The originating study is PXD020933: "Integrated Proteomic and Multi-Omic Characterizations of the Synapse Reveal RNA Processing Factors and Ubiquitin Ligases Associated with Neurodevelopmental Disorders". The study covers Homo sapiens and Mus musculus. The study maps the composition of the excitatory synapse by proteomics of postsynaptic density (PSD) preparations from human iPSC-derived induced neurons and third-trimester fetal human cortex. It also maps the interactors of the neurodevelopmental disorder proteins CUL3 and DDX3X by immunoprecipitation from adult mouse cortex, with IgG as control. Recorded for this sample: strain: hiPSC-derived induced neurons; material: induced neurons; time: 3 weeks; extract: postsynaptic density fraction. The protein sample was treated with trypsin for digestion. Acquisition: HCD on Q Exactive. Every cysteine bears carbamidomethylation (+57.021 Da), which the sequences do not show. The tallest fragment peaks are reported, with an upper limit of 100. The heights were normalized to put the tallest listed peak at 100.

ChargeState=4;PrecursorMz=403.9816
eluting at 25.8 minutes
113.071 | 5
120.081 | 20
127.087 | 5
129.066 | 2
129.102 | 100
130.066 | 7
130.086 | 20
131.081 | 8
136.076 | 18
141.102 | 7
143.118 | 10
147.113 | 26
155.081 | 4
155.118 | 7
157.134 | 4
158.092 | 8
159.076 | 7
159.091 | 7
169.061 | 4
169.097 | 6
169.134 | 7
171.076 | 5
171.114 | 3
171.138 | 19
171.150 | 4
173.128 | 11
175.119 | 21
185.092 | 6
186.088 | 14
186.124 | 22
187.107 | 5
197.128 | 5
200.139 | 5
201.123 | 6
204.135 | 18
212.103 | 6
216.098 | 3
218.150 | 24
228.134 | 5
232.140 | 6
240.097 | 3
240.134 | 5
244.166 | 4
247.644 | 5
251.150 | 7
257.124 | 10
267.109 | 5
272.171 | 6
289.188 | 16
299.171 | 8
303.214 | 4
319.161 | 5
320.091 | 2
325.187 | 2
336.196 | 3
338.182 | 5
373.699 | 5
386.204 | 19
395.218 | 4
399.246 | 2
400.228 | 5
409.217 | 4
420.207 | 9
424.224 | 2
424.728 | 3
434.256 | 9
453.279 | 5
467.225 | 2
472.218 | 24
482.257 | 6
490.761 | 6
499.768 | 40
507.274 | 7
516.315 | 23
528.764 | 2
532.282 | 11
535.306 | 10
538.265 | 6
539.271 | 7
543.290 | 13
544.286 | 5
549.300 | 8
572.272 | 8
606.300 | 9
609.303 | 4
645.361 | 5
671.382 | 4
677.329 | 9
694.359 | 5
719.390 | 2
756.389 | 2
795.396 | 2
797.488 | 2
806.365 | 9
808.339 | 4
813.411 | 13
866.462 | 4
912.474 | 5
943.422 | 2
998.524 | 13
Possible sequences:
#1 GKGPLKNTSDVINAAK: confident
PTMs: none | Backbone bonds with an ion: 7 of 15 | Residues whose order the peaks leave open: G1-K2, G3-L5, K6-D10, I12-N13
Assignments: 113.071 -> b3-H2O²⁺; 129.102 -> y1-H2O; 130.086 -> y1-NH3; 147.113 -> y1; 169.097 -> b2-NH3; 186.124 -> b2; 200.139 -> y2-H2O; 201.123 -> y2-NH3; 218.150 -> y2; 257.124 -> int. NAA; 289.188 -> y3; 299.171 -> int. INA; 386.204 -> y4-NH3; 453.279 -> b5; 490.761 -> b10-H2O²⁺; 499.768 -> b10²⁺; 516.315 -> y5; 549.300 -> b11²⁺; 998.524 -> b10